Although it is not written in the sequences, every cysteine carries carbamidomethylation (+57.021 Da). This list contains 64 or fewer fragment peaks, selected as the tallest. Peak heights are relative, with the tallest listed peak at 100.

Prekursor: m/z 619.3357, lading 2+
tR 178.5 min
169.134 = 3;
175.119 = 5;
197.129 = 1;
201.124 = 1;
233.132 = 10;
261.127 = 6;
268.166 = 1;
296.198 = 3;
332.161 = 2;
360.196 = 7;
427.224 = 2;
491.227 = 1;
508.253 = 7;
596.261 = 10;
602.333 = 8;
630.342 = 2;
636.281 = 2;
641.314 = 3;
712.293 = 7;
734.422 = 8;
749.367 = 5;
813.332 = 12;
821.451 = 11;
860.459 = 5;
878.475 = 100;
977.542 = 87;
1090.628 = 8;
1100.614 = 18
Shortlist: {"M[Oxidation]LVGSLLAFDR": 0.99}
Chemical formula: C55H92N14O16S
Theoretical neutral mass: 1236.6536 Da
Precursor error: +2.6 ppm
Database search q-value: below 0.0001
Protein: Sm protein B (BN1205_007500, A0A125YHJ8)
Residues: 25-35
Organism: Toxoplasma gondii
Neutral mass: 1236.657 Da
Order not fixed by the main ion series: A8-D10
Interpreted peaks:
y1	175.119
y4	508.253
y6	734.422
y7	821.451
y8	878.475
y9	977.542
y10	1090.628
b2	261.127
b3	360.196
y4-17	491.227
y8-18	860.459
b2-64	197.129
b3-64	296.198
a2	233.132
internal SL	201.124

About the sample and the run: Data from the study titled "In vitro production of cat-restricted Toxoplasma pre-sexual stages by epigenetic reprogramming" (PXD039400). The study covers Homo sapiens and Toxoplasma gondii RH. Recorded for this sample: strain: RH AP2XII-1 mAID / AP2XI-2 mAID; material: infected human foreskin fibroblast cells; genotype: AP2XII-1 and AP2XI-2 conditional double knockdown (auxin-inducible degron); treatment: indole-3-acetic acid (AP2 depletion); time: 48 h; medium: DMEM with 10% fetal bovine serum. Proteins were proteolysed with trypsin. The spectra were recorded on Q Exactive HF.